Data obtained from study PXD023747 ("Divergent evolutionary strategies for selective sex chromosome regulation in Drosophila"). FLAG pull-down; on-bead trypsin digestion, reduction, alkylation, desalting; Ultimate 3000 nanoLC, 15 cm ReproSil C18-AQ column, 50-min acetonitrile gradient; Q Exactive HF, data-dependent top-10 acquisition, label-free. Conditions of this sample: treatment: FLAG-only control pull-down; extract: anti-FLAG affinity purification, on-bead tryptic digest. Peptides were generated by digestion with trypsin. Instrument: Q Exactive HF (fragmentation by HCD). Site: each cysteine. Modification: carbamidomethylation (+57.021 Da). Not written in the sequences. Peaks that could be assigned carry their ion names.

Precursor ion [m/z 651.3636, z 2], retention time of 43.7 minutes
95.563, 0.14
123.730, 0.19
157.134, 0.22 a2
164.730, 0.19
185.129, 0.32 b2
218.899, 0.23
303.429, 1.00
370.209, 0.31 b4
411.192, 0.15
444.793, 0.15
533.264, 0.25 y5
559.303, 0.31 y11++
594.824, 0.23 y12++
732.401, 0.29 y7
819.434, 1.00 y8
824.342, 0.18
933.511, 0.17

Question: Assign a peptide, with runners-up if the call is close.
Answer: IAANLSAKAEASR
ID confidence: 99%
Other candidates: n/a